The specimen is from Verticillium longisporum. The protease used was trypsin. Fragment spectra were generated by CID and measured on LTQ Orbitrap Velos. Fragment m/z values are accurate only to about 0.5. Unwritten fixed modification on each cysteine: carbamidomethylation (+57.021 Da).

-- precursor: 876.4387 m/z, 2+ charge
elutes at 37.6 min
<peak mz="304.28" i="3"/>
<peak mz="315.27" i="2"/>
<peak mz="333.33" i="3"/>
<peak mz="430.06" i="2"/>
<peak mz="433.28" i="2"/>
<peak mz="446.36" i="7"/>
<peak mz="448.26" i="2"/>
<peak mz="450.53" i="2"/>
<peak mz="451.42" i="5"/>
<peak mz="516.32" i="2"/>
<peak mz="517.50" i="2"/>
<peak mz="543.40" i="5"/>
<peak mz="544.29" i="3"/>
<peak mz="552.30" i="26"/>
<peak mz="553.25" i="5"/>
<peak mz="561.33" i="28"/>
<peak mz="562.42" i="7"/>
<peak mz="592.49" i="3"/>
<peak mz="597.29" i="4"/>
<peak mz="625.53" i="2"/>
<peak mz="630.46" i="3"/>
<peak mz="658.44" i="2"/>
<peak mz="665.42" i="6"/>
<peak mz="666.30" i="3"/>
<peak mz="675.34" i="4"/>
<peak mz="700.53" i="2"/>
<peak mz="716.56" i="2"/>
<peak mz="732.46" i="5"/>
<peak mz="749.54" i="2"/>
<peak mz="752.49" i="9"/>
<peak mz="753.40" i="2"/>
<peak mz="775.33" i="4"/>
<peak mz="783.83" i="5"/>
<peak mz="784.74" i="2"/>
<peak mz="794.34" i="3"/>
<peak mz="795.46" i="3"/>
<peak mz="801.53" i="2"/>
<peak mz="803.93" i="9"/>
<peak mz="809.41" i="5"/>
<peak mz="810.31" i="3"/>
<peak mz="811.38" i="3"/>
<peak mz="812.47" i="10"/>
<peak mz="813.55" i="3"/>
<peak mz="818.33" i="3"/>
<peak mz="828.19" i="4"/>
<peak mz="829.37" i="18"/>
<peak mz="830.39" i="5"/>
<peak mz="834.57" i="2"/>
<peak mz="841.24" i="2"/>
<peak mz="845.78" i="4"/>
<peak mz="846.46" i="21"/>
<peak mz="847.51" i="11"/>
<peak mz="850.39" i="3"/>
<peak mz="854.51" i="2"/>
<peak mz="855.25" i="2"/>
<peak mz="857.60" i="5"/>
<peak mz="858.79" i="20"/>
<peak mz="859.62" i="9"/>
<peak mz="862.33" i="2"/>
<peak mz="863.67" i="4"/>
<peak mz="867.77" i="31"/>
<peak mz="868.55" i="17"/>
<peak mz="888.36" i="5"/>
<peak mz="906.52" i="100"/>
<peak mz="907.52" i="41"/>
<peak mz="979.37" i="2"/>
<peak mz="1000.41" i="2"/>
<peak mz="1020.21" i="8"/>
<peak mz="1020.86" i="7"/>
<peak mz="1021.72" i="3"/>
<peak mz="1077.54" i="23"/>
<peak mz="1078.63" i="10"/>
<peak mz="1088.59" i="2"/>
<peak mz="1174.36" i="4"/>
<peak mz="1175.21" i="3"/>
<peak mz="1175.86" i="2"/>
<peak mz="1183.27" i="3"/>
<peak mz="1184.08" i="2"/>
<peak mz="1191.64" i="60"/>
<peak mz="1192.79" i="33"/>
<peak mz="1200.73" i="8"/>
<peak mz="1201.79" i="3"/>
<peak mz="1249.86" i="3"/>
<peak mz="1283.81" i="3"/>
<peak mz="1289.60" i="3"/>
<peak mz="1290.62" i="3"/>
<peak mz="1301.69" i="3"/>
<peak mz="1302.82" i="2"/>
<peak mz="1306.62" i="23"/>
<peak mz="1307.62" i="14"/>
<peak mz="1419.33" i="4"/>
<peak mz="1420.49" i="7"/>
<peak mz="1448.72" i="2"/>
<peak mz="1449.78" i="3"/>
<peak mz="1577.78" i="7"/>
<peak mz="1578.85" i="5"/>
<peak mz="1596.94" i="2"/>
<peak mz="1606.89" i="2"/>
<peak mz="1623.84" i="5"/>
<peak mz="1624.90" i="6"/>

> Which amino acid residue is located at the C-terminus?
Residue: arginine (R).

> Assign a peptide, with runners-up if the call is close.
1. KGFIDNGNPGSITFER (99%)

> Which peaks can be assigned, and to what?
| m/z | ion |
|---|---|
| 304.28 | y2 |
| 552.30 | y4 |
| 665.42 | y5 |
| 752.49 | y6 |
| 809.41 | y7 |
| 906.52 | y8 |
| 1077.54 | y10 |
| 1191.64 | y11 |
| 1306.62 | y12 |
| 1623.84 | y15 |
| 812.47 | y15++ |
| 333.33 | b3 |
| 446.36 | b4 |
| 561.33 | b5 |
| 675.34 | b6 |
| 732.46 | b7 |
| 846.46 | b8 |
| 1000.41 | b10 |
| 1200.73 | b12 |
| 1301.69 | b13 |
| 1448.72 | b14 |
| 1577.78 | b15 |
| 433.28 | y3-H2O |
| 1289.60 | y12-NH3 |
| 1606.89 | y15-NH3 |
| 315.27 | b3-H2O |
| 543.40 | b5-H2O |
| 658.44 | b6-NH3 |
| 829.37 | b8-NH3 |
| 1283.81 | b13-H2O |
| 867.77 | precursor-H2O++ |
| 553.25 | y4 M+1 |
| 562.42 | b5 M+1 |
| 666.30 | y5 M+1 |
| 753.40 | y6 M+1 |
| 810.31 | y7 M+1 |
| 830.39 | b8-NH3 M+1 |
| 847.51 | b8 M+1 |
| 907.52 | y8 M+1 |
| 1078.63 | y10 M+1 |
| 1192.79 | y11 M+1 |
| 1201.79 | b12 M+1 |
| 1290.62 | y12-NH3 M+1 |
| 1302.82 | b13 M+1 |
| 1307.62 | y12 M+1 |
| 1578.85 | b15 M+1 |
| 1624.90 | y15 M+1 |

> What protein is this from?
Pel9A-like right handed beta-helix region domain-containing protein (BN1723_015746, A0A0G4N219), residues 295 to 310; it is shared, with other genes numbering 2.

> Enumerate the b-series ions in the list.
b3, b4, b5, b6, b7, b8, b10, b12, b13, b14 and b15.

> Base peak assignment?
The peak at m/z 906.52 is the ion y8, which here means the last 8 residues (PGSITFER), charge 1+.